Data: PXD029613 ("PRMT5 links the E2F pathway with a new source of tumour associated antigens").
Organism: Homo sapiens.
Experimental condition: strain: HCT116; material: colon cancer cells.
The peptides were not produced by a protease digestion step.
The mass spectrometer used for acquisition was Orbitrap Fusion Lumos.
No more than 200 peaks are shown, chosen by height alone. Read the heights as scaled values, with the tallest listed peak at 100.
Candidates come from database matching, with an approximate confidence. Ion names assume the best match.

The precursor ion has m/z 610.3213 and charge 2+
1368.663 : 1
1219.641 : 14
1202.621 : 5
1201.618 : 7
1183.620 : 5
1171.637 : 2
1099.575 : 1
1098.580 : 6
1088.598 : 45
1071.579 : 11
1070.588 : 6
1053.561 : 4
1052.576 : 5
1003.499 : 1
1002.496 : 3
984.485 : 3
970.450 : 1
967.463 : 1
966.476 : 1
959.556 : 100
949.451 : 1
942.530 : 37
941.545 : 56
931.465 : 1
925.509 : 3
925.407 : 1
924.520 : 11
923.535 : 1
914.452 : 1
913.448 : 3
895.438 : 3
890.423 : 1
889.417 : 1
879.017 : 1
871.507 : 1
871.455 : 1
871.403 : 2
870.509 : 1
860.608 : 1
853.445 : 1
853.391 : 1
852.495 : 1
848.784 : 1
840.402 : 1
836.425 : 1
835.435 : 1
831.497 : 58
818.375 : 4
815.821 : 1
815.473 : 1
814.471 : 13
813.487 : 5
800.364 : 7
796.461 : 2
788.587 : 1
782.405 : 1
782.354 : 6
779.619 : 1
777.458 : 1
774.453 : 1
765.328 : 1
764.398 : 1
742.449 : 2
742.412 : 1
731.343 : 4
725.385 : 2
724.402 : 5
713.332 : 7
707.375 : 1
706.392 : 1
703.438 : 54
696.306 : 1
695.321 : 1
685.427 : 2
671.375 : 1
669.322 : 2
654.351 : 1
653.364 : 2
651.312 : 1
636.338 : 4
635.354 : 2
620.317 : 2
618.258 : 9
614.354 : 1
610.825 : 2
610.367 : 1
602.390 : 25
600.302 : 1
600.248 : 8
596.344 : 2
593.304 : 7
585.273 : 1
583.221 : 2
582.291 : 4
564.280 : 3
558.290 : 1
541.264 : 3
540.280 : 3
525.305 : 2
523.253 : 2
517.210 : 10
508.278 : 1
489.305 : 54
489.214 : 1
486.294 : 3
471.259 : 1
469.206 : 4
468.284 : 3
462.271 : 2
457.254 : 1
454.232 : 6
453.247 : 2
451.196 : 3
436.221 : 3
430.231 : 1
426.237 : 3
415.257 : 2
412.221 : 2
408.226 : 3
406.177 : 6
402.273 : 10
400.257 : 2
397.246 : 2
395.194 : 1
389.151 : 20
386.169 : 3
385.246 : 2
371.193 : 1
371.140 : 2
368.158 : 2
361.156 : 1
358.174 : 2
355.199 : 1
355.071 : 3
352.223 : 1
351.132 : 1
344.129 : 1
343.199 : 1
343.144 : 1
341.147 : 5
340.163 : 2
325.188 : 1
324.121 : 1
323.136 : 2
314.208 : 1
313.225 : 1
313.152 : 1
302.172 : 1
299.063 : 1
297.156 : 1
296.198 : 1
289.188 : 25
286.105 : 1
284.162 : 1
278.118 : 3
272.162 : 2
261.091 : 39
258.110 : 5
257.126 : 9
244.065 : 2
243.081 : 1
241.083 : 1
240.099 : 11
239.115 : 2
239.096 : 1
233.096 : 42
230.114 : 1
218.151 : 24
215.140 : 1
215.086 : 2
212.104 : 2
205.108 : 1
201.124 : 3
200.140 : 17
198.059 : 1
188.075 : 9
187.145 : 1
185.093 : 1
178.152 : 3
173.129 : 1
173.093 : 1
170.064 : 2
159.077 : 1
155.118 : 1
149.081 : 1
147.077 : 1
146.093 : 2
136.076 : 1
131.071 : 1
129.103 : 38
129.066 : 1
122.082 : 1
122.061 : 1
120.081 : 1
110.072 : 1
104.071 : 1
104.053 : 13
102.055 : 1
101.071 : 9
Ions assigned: y(2) (218.15), y(3) (289.19), y(4) (402.27), y(5) (489.31), y(6) (602.39), y(7) (703.44), y(7)^2 (352.22), y(8) (831.50), y(9) (959.56), y(10) (1088.60), b(2) (261.09), b(3) (389.15), b(4) (517.21), b(5) (618.26), b(6) (731.34), b(7) (818.38), b(8) (931.47), b(9) (1002.50), y(2)-18 (200.14), y(2)-17 (201.12), y(3)-17 (272.16), y(4)-17 (385.25), y(7)-18 (685.43), y(8)-18 (813.49), y(8)-17 (814.47), y(9)-18 (941.55), y(9)-17 (942.53), y(10)-18 (1070.59), y(10)-17 (1071.58), b(2)-18 (243.08), b(3)-18 (371.14), b(5)-18 (600.25), b(6)-18 (713.33), b(7)-18 (800.36), b(8)-18 (913.45), b(9)-18 (984.49), a(2) (233.10), a(3) (361.16), a(4) (489.21), prec (1219.64), internal TL-28 (187.15), internal QT-18 (212.10), internal TL (215.14), internal QT (230.11), internal EQ-18 (240.10), internal QQ (257.13), internal EQ (258.11), internal TLS-18 (284.16), internal LSI-18 (296.20), internal TLS (302.17), internal IAK (313.23), internal LSI (314.21), internal QTL-18 (325.19), internal QQT-18 (340.16), internal QTL (343.20), internal QQT (358.17), internal EQQ-18 (368.16), internal EQQ (386.17), internal SIAK (400.26), internal TLSI (415.26), internal QTLS (430.23), internal QQTL (471.26), immonium Q (101.07), immonium E (102.06), immonium M (104.05), y(8)-17 isotope (815.47), b(8)-18 isotope (914.45), b(9) isotope (1003.50)
What it could be:
  MEQQTLSIAKA | 0.50
  MEQQTISIAKA | 0.50
Precursor neutral mass: 1218.628 Da